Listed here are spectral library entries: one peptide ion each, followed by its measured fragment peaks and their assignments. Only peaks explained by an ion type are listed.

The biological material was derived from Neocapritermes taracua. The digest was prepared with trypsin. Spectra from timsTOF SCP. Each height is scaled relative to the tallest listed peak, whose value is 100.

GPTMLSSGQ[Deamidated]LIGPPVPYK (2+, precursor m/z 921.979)
256.128[14] <b3>
369.154[14] <b4-H2O>
387.165[30] <b4>
407.225[100] <y3>
472.251[28] <a5>
482.235[33] <b5-H2O>
500.246[39] <b5>
587.277[24] <b6>
603.343[6] <y5>
656.291[8] <b7-H2O>
674.302[7] <b7>
700.394[69] <y6>
713.318[7] <b8-H2O>
731.332[3] <b8>
757.414[85] <y7>
842.368[5] <b9-H2O>
860.364[7] <b9>
870.509[14] <y8>
955.452[5] <b10-H2O>
973.472[10] <b10>
983.584[6] <y9>
1068.545[3] <b11-H2O>
1086.546[13] <b11>
1169.630[4] <y11>
1436.721[4] <b15>
1785.921[7] <y17>
1842.951[92] <precursor>
Confidence in the match: 99%